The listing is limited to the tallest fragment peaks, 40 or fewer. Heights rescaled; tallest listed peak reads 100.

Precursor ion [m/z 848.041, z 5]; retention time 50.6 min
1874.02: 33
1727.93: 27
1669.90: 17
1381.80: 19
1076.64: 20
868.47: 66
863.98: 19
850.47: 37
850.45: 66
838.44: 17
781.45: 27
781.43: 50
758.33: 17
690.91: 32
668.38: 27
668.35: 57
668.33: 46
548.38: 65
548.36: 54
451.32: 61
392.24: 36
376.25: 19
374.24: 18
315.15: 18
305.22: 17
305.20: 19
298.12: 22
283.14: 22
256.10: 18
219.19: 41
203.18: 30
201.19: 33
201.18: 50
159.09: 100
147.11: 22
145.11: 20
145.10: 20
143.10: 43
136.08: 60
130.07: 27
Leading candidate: (+304.21)-SFELSWQFYGDNVGDTVLFGDSSPESSK(+304.21)PK(+304.21)
Assignment confidence: 90%
Modified residues: an iTRAQ 8-plex tag on the N-terminus, an iTRAQ 8-plex tag on K28 and an iTRAQ 8-plex tag on K30
Formula: C171[13C]21H287N44[15N]3O60
Calculated monoisotopic mass: 4235.1467 Da
Share of listed intensity explained: 47%
Backbone bonds with an ion: 10 of 29
Protein: monodehydroascorbate reductase (NADH) (Ahy_A02g005596, A0A445E7N6)
Measured neutral mass: 4235.169 Da
Order taken from the database: F2-E3, W6-L18, D21-S23, P24-K28
Explained peaks: 136.08 immonium Y, 159.09 immonium W, 315.15 WQ internal, 392.24 b1, 451.32 y1, 548.38 y2, 668.35 b3, 690.91 y7++, 781.43 b4, 850.47 b5-H2O, 863.98 y11++, 868.47 b5, 1669.90 y10, 1874.02 y12

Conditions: The origin of the sample is Arachis hypogaea. Proteolytic enzyme: trypsin. The measurements were made on TripleTOF 5600.